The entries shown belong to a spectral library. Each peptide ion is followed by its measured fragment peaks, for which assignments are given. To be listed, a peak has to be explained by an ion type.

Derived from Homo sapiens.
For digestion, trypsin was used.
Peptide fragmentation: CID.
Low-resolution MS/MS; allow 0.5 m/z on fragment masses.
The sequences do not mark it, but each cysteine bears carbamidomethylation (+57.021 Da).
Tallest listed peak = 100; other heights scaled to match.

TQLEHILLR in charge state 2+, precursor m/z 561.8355
230.05	32	b2+
288.24	8	y2+
326.33	10	y5++ or b3-NH3+
343.24	12	b3+
401.28	30	y3+
402.35	7	y3+ isotope
447.38	38	y7++
472.32	7	b4+
511.43	19	y8++
514.40	25	y4+
515.37	8	y4+ isotope
552.77	45	precursor-H2O++
581.29	6	a5+
609.34	14	b5+
651.46	54	y5+
652.50	17	y5+ isotope
705.43	9	b6-NH3+
722.40	22	b6+
723.51	7	b6+ isotope
780.58	59	y6+
781.57	24	y6+ isotope
835.49	13	b7+
893.57	100	y7+
894.53	55	y7+ isotope
948.61	12	b8+
Estimated confidence: 0.99

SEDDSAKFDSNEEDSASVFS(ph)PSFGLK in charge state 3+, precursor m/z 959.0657
648.45	37	y6+
649.37	15	y6+ isotope
717.41	8	y7-H3PO4+
733.37	9	b7+
785.55	10	b14++
815.45	35	y7+
816.53	11	y7+ isotope
864.56	100	b16++ or y8-H3PO4+
880.47	6	b8+
907.85	13	b17++
926.76	75	precursor-H3PO4+++
995.37	11	b9+
1031.12	14	b19++
1061.51	21	y9+
1062.62	10	y9+ isotope
1065.73	21	b20-H3PO4++
1148.62	42	y10+
1149.59	22	y10+ isotope
1219.62	8	y11+
1280.20	6	b23++
1306.75	7	y12+
1316.38	10	b25-H3PO4++
1330.29	6	y24++
1365.33	16	b25++
Estimated confidence: 0.95

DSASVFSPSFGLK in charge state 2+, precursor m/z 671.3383
256.04	4	b3-H2O+
343.12	8	b4-H2O+
361.15	3	b4+
442.16	26	b5-H2O+
460.17	10	b5+
589.33	8	b6-H2O+
607.30	15	b6+
608.39	4	b6+ isotope
648.38	25	y6+
649.43	8	y6+ isotope
662.36	17	precursor-H2O++
676.36	3	b7-H2O+
694.33	6	b7+
695.37	2	b7+ isotope
735.42	41	y7+
736.45	14	y7+ isotope
864.54	2	y8-H2O+
882.50	100	y8+
883.51	42	y8+ isotope
981.53	10	y9+
982.56	6	y9+ isotope
1068.69	8	y10+
1069.57	5	y10+ isotope
1195.65	6	b12+
1196.70	4	b12+ isotope
Estimated confidence: 0.99